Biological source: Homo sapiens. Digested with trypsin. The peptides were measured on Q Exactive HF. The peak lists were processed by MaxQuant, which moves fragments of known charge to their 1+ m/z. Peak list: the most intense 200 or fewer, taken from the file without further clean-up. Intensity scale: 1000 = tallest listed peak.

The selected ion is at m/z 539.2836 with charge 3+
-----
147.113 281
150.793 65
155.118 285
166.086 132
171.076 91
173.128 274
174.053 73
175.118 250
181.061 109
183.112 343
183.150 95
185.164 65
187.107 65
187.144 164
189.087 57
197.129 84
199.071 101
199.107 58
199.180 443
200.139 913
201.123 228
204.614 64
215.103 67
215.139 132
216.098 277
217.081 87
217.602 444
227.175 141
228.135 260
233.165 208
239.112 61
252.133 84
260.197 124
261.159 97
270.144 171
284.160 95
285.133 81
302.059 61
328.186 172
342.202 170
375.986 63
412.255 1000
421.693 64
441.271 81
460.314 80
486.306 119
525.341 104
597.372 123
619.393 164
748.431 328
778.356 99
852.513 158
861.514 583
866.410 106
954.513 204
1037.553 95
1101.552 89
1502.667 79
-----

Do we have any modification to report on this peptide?
Reportable modification: yes; oxidation on M6.

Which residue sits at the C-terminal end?
K, lysine.

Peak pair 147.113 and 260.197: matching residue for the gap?
Observed difference: 113.084. Matching residue: leucine or isoleucine (L/I). Residue mass: 113.084.

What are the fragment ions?
| m/z | ion |
|---|---|
| 147.113 | y1 |
| 200.139 | a2 |
| 228.135 | b2 |
| 260.197 | y2 |
| 460.314 | y4 |
| 597.372 | y5 |
| 1101.552 | y9 |

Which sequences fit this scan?
  NLSTVM(ox)DEIHTVLK (very high)

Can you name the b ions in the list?
b2.

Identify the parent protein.
Cell division cycle and apoptosis regulator protein 1 (CCAR1, Q8IX12), residues 1117 to 1130.

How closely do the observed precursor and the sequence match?
The theoretical value, m/z 539.2835, yields a relative error of +0.2 ppm.

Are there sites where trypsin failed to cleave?
No, none.